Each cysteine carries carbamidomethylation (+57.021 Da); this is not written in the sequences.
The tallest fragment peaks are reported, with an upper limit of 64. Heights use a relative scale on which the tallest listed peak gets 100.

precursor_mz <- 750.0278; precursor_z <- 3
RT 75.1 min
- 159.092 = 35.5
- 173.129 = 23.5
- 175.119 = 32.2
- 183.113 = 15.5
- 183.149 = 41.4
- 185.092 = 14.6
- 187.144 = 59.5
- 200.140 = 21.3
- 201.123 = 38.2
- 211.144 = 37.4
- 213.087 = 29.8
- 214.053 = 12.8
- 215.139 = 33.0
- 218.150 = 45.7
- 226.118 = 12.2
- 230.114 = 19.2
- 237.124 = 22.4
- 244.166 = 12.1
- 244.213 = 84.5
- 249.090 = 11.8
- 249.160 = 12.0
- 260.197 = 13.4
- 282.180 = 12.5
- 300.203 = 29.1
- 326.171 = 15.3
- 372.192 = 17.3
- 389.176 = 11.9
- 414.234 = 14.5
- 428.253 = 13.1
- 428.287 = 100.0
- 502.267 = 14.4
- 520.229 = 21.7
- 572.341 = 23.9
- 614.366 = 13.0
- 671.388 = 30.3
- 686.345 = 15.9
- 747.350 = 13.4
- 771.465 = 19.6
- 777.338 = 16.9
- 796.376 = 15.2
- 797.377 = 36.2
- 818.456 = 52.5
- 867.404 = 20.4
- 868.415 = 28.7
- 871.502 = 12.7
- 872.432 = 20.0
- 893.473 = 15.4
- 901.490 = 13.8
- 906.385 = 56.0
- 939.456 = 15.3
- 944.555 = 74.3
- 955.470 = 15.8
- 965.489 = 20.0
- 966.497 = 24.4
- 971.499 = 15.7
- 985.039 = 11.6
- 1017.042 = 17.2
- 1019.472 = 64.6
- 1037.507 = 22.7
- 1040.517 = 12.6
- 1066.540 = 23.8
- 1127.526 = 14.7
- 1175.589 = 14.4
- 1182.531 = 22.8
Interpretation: KADVSM(+15.99)EELYTM(+15.99)FGWPLAK
Reliability: 0.99
Calculated monoisotopic mass: 2247.0592 Da
Error: +1.1 ppm
Protein's organism: Entamoeba histolytica
Order not fixed by the main ion series: K1-A2, D3-V4, S5-E7, P16-L17, A18-K19
Explained peaks:
- 218.150: y2 +AK
- 428.287: y4 +PL
- 614.366: y5 +W
- 671.388: y6 +G
- 818.456: y7 +F
- 965.489: y8 +M(+15.99)
- 1066.540: y9 +T
- 200.140: b2 +KA
- 414.234: b4 +DV
- 777.338: b7 +SM(+15.99)E
- 389.176: b7^2+
- 906.385: b8 +E
- 1019.472: b9 +L
- 1182.531: b10 +Y
- 201.123: y2-NH3
- 901.490: y8-CH4SO
- 183.113: b2-NH3
- 955.470: b9-CH4SO
- 282.180: int. PLA
- 159.092: Imm-W
- 966.497: y8 iso1

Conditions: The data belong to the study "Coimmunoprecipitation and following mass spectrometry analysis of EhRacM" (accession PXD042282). Source organism: Entamoeba histolytica HM-1:IMSS. Sample details: strain: HM-1:IMSS; material: trophozoites; genotype: HA-EhRacM overexpression; treatment: DSP crosslinking; medium: BIS medium; extract: anti-HA co-immunoprecipitation eluate. Proteins were digested with trypsin. Instrument used: Orbitrap Fusion Lumos.